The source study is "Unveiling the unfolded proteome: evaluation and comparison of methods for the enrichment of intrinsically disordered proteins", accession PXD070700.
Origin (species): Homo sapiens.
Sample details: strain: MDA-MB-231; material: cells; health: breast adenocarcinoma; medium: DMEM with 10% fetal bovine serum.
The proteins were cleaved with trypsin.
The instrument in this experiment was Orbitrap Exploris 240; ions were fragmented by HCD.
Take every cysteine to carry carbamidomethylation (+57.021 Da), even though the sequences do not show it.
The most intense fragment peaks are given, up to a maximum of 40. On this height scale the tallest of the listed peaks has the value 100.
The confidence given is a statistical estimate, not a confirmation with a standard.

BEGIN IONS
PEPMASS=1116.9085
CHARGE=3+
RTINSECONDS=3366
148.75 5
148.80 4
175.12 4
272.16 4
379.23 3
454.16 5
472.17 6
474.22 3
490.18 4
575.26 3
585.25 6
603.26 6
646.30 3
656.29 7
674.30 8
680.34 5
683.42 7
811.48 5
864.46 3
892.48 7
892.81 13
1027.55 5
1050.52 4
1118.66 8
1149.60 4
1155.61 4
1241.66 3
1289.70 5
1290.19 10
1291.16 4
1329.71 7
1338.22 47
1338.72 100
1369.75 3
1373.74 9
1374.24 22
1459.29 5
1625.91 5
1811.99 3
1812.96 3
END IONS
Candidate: ESDTGLAPPALWDLAADKQTLQSEQPLQVAR, probability 0.90
Modifications: none | Elemental formula: C146H234N40O50 | Theoretical neutral mass: 3347.6997 Da | Bonds covered: 12 of 30 | Organism: Homo sapiens | Measured neutral mass: 3347.704 Da
Marked peaks:
1338.72: y24^2+ isotope
1338.22: y24^2+
1374.24: y25^2+ isotope
1373.74: y25^2+
674.30: b7
656.29: b7-H2O
683.42: y6
1329.71: y24-NH3^2+
472.17: b5-H2O
585.25: b6-H2O
603.26: b6
1289.70: y23^2+
1027.55: y9
811.48: y7
680.34: internal-PPALWD
1625.91: y14
1155.61: y10
272.16: internal-TGL
490.18: b5
175.12: y1
575.26: a6
379.23: internal-LAPP
1369.75: y12
646.30: a7
1811.99: y16